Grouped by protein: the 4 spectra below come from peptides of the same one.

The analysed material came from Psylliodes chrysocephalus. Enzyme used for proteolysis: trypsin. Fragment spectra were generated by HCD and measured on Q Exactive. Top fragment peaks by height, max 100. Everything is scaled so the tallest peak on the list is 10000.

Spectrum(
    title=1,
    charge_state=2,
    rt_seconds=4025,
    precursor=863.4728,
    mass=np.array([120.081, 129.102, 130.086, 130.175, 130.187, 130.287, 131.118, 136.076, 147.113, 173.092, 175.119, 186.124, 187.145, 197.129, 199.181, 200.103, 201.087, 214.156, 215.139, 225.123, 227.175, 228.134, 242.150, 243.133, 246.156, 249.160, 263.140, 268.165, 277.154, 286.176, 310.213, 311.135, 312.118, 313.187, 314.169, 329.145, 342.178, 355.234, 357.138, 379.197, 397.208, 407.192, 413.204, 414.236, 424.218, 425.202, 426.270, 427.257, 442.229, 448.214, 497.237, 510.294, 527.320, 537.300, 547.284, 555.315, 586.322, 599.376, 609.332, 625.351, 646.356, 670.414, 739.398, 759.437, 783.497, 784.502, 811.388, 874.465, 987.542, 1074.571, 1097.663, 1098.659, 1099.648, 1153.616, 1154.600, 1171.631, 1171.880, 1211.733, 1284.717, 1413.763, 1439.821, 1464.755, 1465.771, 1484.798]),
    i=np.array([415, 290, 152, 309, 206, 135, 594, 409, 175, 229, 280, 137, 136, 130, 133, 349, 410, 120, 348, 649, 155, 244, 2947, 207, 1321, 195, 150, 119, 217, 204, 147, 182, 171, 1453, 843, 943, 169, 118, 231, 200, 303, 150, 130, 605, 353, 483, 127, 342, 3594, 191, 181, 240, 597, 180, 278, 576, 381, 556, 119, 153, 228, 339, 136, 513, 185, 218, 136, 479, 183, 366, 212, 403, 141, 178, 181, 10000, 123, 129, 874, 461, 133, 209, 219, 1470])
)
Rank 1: IQAEIPSIDIVVSDAR (0.99)
Ion assignments: 175.119 = y1 +R | 246.156 = y2 +A | 448.214 = y4 +SD | 547.284 = y5 +V | 646.356 = y6 +V | 759.437 = y7 +I | 874.465 = y8 +D | 987.542 = y9 +I | 1074.571 = y10 +S | 1171.631 = y11 +P | 586.322 = y11++ | 1284.717 = y12 +I | 1413.763 = y13 +E | 1484.798 = y14 +A | 242.150 = b2 +IQ | 313.187 = b3 +A | 442.229 = b4 +E | 555.315 = b5 +I | 739.398 = b7 +PS | 1153.616 = y11-H2O | 1154.600 = y11-NH3 | 225.123 = b2-NH3 | 424.218 = b4-H2O | 425.202 = b4-NH3 | 537.300 = b5-H2O | 214.156 = a2 | 414.236 = a4 | 527.320 = a5 | 173.092 = int. AE-CO | 200.103 = int. QA | 201.087 = int. AE | 215.139 = int. EI-CO | 243.133 = int. EI | 268.165 = int. VVS-H2O | 286.176 = int. VVS | 311.135 = int. QAE-H2O | 314.169 = int. AEI | 329.145 = int. QAE | 413.204 = int. PSID | 427.257 = int. DIVV | 625.351 = int. PSIDIV

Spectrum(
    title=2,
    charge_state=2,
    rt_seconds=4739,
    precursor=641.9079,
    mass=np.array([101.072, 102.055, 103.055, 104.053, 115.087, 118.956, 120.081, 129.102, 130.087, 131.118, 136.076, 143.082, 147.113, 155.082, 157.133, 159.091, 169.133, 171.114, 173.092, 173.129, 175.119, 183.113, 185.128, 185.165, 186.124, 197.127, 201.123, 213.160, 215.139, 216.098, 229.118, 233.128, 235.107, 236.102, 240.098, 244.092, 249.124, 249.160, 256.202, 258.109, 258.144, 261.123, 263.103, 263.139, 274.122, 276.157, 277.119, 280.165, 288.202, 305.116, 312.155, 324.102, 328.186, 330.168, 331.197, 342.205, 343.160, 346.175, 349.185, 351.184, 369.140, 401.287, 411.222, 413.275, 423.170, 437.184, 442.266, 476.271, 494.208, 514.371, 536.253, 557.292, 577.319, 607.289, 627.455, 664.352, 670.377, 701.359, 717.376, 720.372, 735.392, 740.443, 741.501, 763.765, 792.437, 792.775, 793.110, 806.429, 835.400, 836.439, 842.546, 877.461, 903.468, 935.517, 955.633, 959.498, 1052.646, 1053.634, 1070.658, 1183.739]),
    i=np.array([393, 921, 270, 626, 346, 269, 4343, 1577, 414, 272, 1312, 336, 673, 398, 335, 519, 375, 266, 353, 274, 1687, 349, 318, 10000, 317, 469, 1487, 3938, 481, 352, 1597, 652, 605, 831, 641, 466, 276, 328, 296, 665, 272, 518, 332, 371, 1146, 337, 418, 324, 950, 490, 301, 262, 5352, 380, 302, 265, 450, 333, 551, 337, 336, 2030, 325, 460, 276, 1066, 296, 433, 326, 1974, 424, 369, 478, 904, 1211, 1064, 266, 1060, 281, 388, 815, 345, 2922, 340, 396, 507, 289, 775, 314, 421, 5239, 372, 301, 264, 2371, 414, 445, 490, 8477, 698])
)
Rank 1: VLDLTNLIIIR (0.99)
Ion assignments: 175.119 = y1 +R | 288.202 = y2 +I | 401.287 = y3 +I | 514.371 = y4 +I | 627.455 = y5 +L | 741.501 = y6 +N | 842.546 = y7 +T | 955.633 = y8 +L | 1070.658 = y9 +D | 1183.739 = y10 +L | 213.160 = b2 +VL | 328.186 = b3 +D | 1052.646 = y9-H2O | 1053.634 = y9-NH3 | 185.165 = a2 | 197.127 = int. LT-H2O | 201.123 = int. LD-CO | 215.139 = int. LT | 216.098 = int. TN | 229.118 = int. LD | 312.155 = int. DLT-H2O | 330.168 = int. DLT | 342.205 = int. LDL | 442.266 = int. LTNL

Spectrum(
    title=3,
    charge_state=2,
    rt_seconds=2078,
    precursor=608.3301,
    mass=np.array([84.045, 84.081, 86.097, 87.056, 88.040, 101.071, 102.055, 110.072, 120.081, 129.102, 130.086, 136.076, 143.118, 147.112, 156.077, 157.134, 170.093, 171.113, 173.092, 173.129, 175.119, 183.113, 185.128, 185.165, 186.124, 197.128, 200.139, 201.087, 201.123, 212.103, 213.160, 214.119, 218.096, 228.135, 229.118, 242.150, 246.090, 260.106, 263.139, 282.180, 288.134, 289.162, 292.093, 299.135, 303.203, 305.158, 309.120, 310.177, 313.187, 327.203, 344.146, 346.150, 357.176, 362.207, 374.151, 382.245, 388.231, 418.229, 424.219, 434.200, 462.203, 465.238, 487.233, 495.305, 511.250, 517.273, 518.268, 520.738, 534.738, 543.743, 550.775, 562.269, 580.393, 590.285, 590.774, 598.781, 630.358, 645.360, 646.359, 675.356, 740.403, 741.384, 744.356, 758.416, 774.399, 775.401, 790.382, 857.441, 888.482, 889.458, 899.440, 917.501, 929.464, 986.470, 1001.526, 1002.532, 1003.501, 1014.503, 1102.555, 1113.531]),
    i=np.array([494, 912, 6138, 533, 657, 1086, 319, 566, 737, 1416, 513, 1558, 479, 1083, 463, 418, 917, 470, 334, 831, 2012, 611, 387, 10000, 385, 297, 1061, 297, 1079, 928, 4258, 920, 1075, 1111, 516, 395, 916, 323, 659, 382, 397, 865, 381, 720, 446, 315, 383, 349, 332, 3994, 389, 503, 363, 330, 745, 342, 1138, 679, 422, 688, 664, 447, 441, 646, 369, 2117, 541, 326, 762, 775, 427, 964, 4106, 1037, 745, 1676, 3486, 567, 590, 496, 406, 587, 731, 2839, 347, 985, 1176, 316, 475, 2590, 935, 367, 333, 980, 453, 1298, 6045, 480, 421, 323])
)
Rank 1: LVNMQLEVNR (0.99)
Ion assignments: 175.119 = y1 +R | 289.162 = y2 +N | 388.231 = y3 +V | 517.273 = y4 +E | 630.358 = y5 +L | 758.416 = y6 +Q | 889.458 = y7 +M | 1003.501 = y8 +N | 213.160 = b2 +LV | 327.203 = b3 +N | 740.403 = y6-H2O | 741.384 = y6-NH3 | 986.470 = y8-NH3 | 310.177 = b3-NH3 | 185.165 = a2 | 186.124 = int. VN-CO | 201.123 = int. EV-CO | 214.119 = int. VN | 218.096 = int. NM-CO | 229.118 = int. EV | 242.150 = int. QL | 246.090 = int. NM | 260.106 = int. MQ | 374.151 = int. NMQ | 487.233 = int. NMQL | 84.045 = immonium E-H2O | 86.097 = immonium L/I | 87.056 = immonium N | 101.071 = immonium Q | 102.055 = immonium E

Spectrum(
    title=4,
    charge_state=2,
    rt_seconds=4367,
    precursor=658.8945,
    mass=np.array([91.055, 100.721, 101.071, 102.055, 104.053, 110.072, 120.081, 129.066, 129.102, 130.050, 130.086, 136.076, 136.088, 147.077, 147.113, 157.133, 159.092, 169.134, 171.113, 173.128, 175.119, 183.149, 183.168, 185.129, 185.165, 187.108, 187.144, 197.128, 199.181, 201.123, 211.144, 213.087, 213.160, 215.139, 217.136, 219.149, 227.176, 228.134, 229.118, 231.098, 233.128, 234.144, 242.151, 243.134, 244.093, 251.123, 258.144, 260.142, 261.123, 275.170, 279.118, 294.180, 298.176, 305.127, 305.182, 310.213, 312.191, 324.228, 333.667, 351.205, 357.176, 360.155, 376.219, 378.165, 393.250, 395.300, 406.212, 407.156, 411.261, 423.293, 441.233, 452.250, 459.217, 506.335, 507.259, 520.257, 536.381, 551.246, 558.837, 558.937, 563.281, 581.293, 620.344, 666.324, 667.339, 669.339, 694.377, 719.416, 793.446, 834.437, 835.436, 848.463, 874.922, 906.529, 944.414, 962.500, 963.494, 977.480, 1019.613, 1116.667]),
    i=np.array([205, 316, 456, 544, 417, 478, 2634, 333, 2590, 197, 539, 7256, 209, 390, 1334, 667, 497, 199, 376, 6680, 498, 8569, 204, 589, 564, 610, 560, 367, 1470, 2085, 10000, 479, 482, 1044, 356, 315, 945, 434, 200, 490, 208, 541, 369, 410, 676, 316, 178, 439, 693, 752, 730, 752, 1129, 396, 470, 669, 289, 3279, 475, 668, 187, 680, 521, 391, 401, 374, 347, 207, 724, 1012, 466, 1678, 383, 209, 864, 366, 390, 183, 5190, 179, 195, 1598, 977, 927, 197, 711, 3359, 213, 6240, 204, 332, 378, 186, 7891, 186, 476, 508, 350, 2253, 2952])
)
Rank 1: SLPLIVLETGFK (0.99)
Ion assignments: 147.113 = y1 +K | 294.180 = y2 +F | 351.205 = y3 +G | 452.250 = y4 +T | 581.293 = y5 +E | 694.377 = y6 +L | 793.446 = y7 +V | 906.529 = y8 +I | 1019.613 = y9 +L | 1116.667 = y10 +P | 558.837 = y10++ | 201.123 = b2 +SL | 298.176 = b3 +P | 411.261 = b4 +L | 129.102 = y1-H2O | 130.086 = y1-NH3 | 563.281 = y5-H2O | 393.250 = b4-H2O | 506.335 = b5-H2O | 173.128 = a2 | 183.149 = int. LP-CO | 185.165 = int. IV-CO | 199.181 = int. LI-CO | 211.144 = int. LP | 213.087 = int. ET-H2O | 213.160 = int. IV | 227.176 = int. LI | 231.098 = int. ET | 243.134 = int. LE | 324.228 = int. LPL | 423.293 = int. PLIV | 536.381 = int. PLIVL | 102.055 = immonium E | 120.081 = immonium F
Probably mixed in: LTILENYYGADVIMAASK/3 at m/z 658.01, with 215.139 = b2 | 234.144 = y2 | 305.182 = y3 | 376.219 = y4 | 507.259 = y5 | 620.344 = y6 | 719.416 = y7 | 834.437 = y8 | 962.500 = y10

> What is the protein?
Vacuolar protein sorting-associated protein (PSYICH_LOCUS2073, A0A9P0CGT8).